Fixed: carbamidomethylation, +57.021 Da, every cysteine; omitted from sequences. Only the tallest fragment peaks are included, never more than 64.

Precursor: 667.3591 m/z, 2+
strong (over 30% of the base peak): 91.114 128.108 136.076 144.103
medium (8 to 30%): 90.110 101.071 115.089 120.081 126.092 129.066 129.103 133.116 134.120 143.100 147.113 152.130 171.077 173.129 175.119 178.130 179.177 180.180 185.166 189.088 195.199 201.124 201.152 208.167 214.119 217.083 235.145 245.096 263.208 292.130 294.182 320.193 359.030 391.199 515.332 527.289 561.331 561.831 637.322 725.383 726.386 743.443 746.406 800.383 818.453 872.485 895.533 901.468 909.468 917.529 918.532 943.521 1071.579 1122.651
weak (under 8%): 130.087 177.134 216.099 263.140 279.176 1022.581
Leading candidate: YVQAEEVINLR
Conf.: confident, 99%
Elemental formula: C59H96N16O19 | Theoretical neutral mass: 1332.7038 Da | Error: -0.1 ppm | Backbone bonds with an ion: 6 of 10 | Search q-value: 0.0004 | Measured neutral mass: 1332.704 Da | Order not fixed by the main ion series: Y1-V2, E6-V7, I8-L10
Fragment matches:
| m/z | ion |
|---|---|
| 101.071 | imm(Q) |
| 136.076 | imm(Y) |
| 175.119 | y1+ |
| 235.145 | a2+ |
| 263.140 | b2+ |
| 391.199 | b3+ |
| 515.332 | y4+ |
| 527.289 | y9-H2O++ |
| 743.443 | y6+ |
| 872.485 | y7+ |
| 943.521 | y8+ |
| 1071.579 | y9+ |

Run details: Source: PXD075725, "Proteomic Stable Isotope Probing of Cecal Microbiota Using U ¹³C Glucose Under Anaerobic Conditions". Sample conditions: organism: mouse cecal microbiota; treatment: 100% U-13C glucose labelling; medium: deoxygenated M9 medium with 0.3 g/L sodium thioglycolate; setting: anaerobic incubation. Digested with trypsin. Instrument = Orbitrap Fusion Lumos; fragmentation = HCD.